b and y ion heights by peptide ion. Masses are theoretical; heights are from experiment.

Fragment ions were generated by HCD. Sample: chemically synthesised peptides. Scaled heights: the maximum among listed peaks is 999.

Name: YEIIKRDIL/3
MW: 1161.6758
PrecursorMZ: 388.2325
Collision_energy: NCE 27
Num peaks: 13
132.10 190 y1
245.19 50 y2
293.11 190 b2
322.71 50 y5 2+
379.25 290 y6 2+
406.20 10 b3
435.79 679 y7 2+
459.76 110 b7 2+
500.31 999 y8 2+
516.31 130 y4
644.41 480 y5
757.49 370 y6
918.50 10 b7

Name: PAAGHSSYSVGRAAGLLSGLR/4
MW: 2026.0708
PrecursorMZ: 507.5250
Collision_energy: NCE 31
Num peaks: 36
169.10 170 b2
175.12 220 y1
216.63 30 y4 2+
217.61 330 b5 2+
240.13 30 b3
261.13 240 b6 2+
273.17 30 y5 2+
288.20 60 y2
297.16 50 b4
304.64 110 b7 2+
345.22 120 y3
429.69 30 b9 2+
432.26 470 y4
434.21 160 b5
438.22 20 b14 3+
457.23 50 b15 3+
494.92 20 b16 3+
535.83 280 y11 2+
545.34 150 y5
577.65 180 y17 3+
585.36 290 y12 2+
596.66 120 y18 3+
620.33 380 y19 3+
628.88 999 y13 2+
644.01 729 y20 3+
656.82 30 b14 2+
685.33 300 b15 2+
710.41 639 y14 2+
715.45 60 y7
741.88 270 b16 2+
753.92 509 y15 2+
786.48 30 y8
797.44 549 y16 2+
857.52 60 y9
865.97 30 y17 2+
894.48 60 y18 2+

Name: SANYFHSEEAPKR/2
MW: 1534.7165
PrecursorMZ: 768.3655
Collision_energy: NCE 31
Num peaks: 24
159.08 90 b2
175.12 350 y1
273.12 420 b3
400.27 270 y3
436.18 270 b4
471.30 310 y4
477.24 360 y8 2+
550.78 180 y9 2+
583.25 70 b5
600.35 210 y5
632.31 250 y10 2+
689.33 360 y11 2+
720.31 230 b6
724.85 80 y12 2+
729.39 210 y6
807.34 70 b7
816.42 889 y7
953.48 999 y8
1065.43 130 b9
1100.55 619 y9
1136.46 110 b10
1263.61 110 y10
1361.61 70 b12
1377.65 40 y11

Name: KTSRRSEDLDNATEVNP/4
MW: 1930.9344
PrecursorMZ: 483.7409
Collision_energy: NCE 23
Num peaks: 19
116.07 999 y1
230.11 120 y2
320.83 30 b8 3+
329.18 30 y3
396.87 80 b10 3+
434.88 200 b11 3+
458.56 150 b12 3+
480.75 40 b8 2+
492.25 80 b13 3+
535.26 170 b14 3+
537.29 30 b9 2+
559.27 70 y5
594.80 250 b10 2+
606.30 100 b16 3+
651.82 599 b11 2+
687.34 260 b12 2+
737.87 120 b13 2+
802.39 859 b14 2+
851.92 240 b15 2+

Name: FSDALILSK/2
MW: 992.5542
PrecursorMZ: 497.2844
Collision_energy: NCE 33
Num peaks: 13
147.11 180 y1
234.14 450 y2
235.11 320 b2
347.23 649 y3
350.13 160 b3
421.17 70 b4
460.31 380 y4
534.26 70 b5
573.40 250 y5
644.43 330 y6
647.34 30 b6
759.46 829 y7
846.49 999 y8

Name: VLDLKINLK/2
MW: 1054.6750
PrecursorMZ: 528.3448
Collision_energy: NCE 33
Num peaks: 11
147.11 545 y1
213.16 36 b2
260.20 345 y2
328.19 200 b3
374.24 999 y3
441.27 218 b4
455.29 182 b8 2+
487.32 418 y4
682.45 272 b6
796.49 218 b7
909.58 109 b8

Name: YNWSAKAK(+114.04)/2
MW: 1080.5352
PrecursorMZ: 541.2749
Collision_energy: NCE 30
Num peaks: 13
261.16 150 y1
278.11 749 b2
332.19 230 y2
402.72 70 y6 2+
459.74 30 y7 2+
460.29 250 y3
464.19 80 b3
531.32 440 y4
551.22 20 b4
618.36 999 y5
804.44 889 y6
821.39 30 b7
918.48 150 y7

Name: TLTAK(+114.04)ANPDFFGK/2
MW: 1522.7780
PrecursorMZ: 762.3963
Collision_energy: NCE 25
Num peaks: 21
147.11 90 y1
204.13 210 y2
215.14 240 b2
316.19 110 b3
351.20 200 y3
498.27 100 y4
569.29 220 y9 2+
604.81 250 y10 2+
629.36 260 b5
655.33 999 y11 2+
700.40 220 b6
710.35 490 y6
711.87 70 y12 2+
814.44 210 b7
824.39 490 y7
895.43 819 y8
1137.57 330 y9
1173.59 100 b10
1208.61 290 y10
1309.65 350 y11
1320.66 90 b11

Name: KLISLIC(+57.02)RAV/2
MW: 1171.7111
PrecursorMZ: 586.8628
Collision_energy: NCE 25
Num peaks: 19
118.09 20 y1
189.12 20 y2
242.19 270 b2
345.22 50 y3
355.27 420 b3
442.30 80 b4
466.27 50 y8 2+
492.80 140 b8 2+
505.26 270 y4
522.82 30 y9 2+
528.32 370 b9 2+
555.39 200 b5
618.34 430 y5
668.47 110 b6
731.42 230 y6
818.46 899 y7
828.50 30 b7
931.54 999 y8
1044.62 519 y9

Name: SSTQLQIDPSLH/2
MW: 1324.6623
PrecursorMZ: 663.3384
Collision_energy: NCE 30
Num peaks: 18
156.08 330 y1
175.07 110 b2
269.16 80 y2
276.12 60 b3
356.19 50 y3
404.18 170 b4
453.25 999 y4
517.26 190 b5
525.78 30 y9 2+
568.27 350 y5
576.31 30 y10 2+
645.32 70 b6
681.36 350 y6
758.40 50 b7
809.42 290 y7
922.50 410 y8
1050.56 130 y9
1151.61 40 y10